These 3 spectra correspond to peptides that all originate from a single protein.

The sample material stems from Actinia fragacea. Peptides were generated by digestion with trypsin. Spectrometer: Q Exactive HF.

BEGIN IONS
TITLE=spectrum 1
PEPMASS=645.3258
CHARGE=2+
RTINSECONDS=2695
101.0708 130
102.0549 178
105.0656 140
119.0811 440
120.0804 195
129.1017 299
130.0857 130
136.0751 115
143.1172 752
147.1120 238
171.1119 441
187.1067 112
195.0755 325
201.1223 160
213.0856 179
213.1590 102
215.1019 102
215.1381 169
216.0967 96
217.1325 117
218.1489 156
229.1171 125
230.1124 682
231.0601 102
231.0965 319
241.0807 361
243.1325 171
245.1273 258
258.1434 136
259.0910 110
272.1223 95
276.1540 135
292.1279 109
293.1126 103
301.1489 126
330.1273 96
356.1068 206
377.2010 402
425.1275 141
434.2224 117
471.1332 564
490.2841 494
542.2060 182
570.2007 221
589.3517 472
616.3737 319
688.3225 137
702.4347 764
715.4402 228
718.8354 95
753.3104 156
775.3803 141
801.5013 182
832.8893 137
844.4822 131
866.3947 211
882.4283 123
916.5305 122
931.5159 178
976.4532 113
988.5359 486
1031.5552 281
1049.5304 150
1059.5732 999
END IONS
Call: EEDDVLVLTEK
P(correct): 99%
Matched peaks: {"y1": 147.1120, "y2": 276.1540, "y3": 377.2010, "y4": 490.2841, "y5": 589.3517, "y6": 702.4347, "y7": 801.5013, "y8": 916.5305, "y9": 1031.5552, "b2": 259.0910, "y1-H2O": 129.1017, "y1-NH3": 130.0857, "y2-H2O": 258.1434, "b2-H2O": 241.0807, "b3-H2O": 356.1068, "b4-H2O": 471.1332, "b5-H2O": 570.2007, "a1": 102.0549, "a2": 231.0965, "int(DDV)": 330.1273}

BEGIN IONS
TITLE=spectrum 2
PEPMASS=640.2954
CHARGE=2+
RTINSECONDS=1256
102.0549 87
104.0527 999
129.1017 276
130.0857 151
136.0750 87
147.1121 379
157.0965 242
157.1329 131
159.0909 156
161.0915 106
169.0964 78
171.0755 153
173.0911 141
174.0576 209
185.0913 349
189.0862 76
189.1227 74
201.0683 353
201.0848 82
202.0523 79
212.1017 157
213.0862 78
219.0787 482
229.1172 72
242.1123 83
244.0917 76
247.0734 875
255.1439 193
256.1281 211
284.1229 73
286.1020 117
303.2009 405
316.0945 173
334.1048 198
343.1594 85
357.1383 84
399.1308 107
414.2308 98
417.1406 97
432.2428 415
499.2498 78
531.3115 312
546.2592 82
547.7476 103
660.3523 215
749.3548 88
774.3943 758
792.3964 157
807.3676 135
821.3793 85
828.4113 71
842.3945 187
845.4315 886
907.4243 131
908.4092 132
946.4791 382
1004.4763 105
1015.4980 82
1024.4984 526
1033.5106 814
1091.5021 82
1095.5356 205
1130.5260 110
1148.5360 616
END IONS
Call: MDSTANEVEGVK
P(correct): 99%
Matched peaks: {"y1": 147.1121, "y3": 303.2009, "y4": 432.2428, "y5": 531.3115, "y6": 660.3523, "y7": 774.3943, "y8": 845.4315, "y9": 946.4791, "y10": 1033.5106, "y11": 1148.5360, "b2": 247.0734, "b3": 334.1048, "y1-H2O": 129.1017, "y1-NH3": 130.0857, "y4-H2O": 414.2308, "y8-NH3": 828.4113, "y10-H2O": 1015.4980, "y11-H2O": 1130.5260, "b3-H2O": 316.0945, "b4-H2O": 417.1406, "a2": 219.0787, "int(GV)": 157.0965, "int(ST-CO)": 161.0915, "int(ST-H2O)": 171.0755, "int(TA)": 173.0911, "int(ST)": 189.0862, "int(EV)": 229.1172, "int(NE)": 244.0917, "int(NEV)": 343.1594, "imm. E": 102.0549, "imm. M": 104.0527}

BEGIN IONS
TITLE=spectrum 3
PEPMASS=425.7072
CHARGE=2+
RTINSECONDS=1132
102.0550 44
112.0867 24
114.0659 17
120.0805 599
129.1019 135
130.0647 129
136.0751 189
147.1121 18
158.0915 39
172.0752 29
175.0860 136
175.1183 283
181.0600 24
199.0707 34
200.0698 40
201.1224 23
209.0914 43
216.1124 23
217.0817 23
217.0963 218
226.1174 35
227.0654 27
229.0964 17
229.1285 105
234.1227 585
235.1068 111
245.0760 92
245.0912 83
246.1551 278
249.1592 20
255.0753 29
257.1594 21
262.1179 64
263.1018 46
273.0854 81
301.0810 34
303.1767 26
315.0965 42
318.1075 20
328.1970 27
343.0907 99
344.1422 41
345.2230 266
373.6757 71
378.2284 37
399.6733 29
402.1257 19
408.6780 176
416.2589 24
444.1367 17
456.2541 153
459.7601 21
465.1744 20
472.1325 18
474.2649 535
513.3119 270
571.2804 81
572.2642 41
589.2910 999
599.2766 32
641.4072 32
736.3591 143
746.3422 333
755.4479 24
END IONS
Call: NFDEVAR
P(correct): 99%
Matched peaks: {"y1": 175.1183, "y2": 246.1551, "y3": 345.2230, "y4": 474.2649, "y5": 589.2910, "y6": 736.3591, "b2": 262.1179, "y1-NH3": 158.0915, "y2-NH3": 229.1285, "y3-NH3": 328.1970, "y4-H2O": 456.2541, "y5-H2O": 571.2804, "y5-NH3": 572.2642, "b2-NH3": 245.0912, "a2": 234.1227, "int(DE-CO)": 217.0817, "int(DE-H2O)": 227.0654, "int(FD-CO)": 235.1068, "int(DE)": 245.0760, "int(FD)": 263.1018, "int(DEV)": 344.1422, "imm. E": 102.0550, "imm. R-NH3": 112.0867, "imm. F": 120.0805}

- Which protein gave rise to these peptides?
  Protein disulfide-isomerase (LOC116295368, A0A6P8I2E5, Actinia tenebrosa).

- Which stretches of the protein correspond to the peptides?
  EEDDVLVLTEK (22-32), NFDEVAR (373-379), MDSTANEVEGVK (422-433).

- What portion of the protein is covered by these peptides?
  They cover 6% of the protein, 30 of its 517 residues.